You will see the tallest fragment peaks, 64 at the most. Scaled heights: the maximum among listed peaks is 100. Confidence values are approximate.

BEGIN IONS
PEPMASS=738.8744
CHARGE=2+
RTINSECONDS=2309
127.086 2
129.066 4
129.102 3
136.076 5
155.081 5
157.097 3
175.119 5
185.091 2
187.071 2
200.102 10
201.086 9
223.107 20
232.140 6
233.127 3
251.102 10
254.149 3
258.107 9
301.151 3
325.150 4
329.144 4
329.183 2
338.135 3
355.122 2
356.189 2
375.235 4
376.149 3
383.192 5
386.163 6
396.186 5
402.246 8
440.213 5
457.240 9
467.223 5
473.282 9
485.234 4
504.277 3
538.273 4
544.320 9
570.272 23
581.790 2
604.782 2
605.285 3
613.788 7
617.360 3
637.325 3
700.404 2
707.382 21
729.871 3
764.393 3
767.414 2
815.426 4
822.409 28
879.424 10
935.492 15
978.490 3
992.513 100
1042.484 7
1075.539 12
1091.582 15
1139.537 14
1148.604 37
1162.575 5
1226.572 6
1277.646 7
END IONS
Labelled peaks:
m/z 175.119: y1 +R
m/z 232.140: y2 +G
m/z 402.246: y4 +GL
m/z 473.282: y5 +A
m/z 544.320: y6 +A
m/z 707.382: y7 +Y
m/z 822.409: y8 +D
m/z 935.492: y9 +L
m/z 992.513: y10 +G
m/z 1091.582: y11 +V
m/z 1148.604: y12 +G
m/z 1277.646: y13 +E
m/z 129.066: b2 +GA
m/z 200.102: b3 +A
m/z 329.144: b4 +E
m/z 386.163: b5 +G
m/z 485.234: b6 +V
m/z 467.223: b6-H2O
m/z 637.325: b8-H2O
m/z 301.151: a4
m/z 457.240: a6
m/z 729.871: precursor-H2O++
m/z 129.102: int GV-CO
m/z 157.097: int GV
m/z 187.071: int EG
m/z 201.086: int AE
m/z 258.107: int AEG
m/z 136.076: Imm-Y
Proposed peptide: GAAEGVGLDYAAGLGR [99%]
PTMs: none | Formula: C63H101N19O22 | Error: -1.8 ppm | Explained intensity: 64% | Bond coverage: 13 of 15 | Measured neutral mass: 1475.734 Da | Residues the ladder does not order: G1-A2, G13-L14
Looks chimeric with: SYSPYDM[+15.9949]LESIR/2 at m/z 738.84, with b2 251.102, b3 338.135, y3 375.235, y4 504.277, y5 617.360, y6 764.393, y7 879.424, y8 1042.484, y9 1139.537, y10 1226.572

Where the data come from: The peptides result from digestion with trypsin. Instrument: LTQ Orbitrap Elite (fragmentation by HCD).